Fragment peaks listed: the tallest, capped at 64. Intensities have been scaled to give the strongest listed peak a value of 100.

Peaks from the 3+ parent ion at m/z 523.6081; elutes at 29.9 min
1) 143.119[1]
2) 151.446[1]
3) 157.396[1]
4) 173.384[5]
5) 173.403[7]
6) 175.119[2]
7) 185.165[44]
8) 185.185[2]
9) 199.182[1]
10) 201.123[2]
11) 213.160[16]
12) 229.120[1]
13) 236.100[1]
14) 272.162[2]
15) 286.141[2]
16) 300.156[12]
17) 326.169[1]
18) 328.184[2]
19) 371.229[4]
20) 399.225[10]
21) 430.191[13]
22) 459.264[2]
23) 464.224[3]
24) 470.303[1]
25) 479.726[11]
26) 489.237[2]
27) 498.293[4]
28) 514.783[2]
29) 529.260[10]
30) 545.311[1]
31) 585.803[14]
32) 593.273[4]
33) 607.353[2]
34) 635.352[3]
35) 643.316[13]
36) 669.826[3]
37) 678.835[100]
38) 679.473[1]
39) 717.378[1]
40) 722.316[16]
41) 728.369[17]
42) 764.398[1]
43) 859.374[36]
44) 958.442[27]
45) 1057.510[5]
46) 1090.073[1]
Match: LVADLVVHEESMAR (prob. 0.99)
Elemental formula: C67H113N19O22S; Monoisotopic mass: 1567.8028 Da; Error: -0.2 ppm; Intensity explained: 88%; Backbone bonds with an ion: 10 of 13; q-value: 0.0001; Taxon: Ferrimicrobium acidiphilum; Observed mass: 1567.802 Da
Fragment assignments: 175.12 [y1]; 185.17 [a2]; 201.12 [internal DL-CO]; 213.16 [b2]; 229.12 [internal DL]; 286.14 [internal VAD]; 300.16 [internal ADL]; 371.23 [a4]; 399.23 [b4]; 430.19 [y7++]; 479.73 [y8++]; 529.26 [y9++]; 585.80 [y10++]; 593.27 [y5]; 643.32 [y11++]; 669.83 [y12-H2O++]; 678.84 [y12++]; 722.32 [y6]; 728.37 [y13++]; 859.37 [y7]; 958.44 [y8]; 1057.51 [y9]

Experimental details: This one is from Ferrimicrobium acidiphilum DSM 19497. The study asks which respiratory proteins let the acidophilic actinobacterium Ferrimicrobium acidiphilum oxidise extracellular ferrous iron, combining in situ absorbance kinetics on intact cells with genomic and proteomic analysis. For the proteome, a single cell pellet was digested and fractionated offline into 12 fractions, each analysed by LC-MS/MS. Experimental condition: run type: fraction series; strain: DSM 19497; material: cells; fraction: basic reverse phase fraction 08. Enzyme: trypsin. Peptides were fragmented with HCD and the spectra were recorded on Orbitrap Fusion.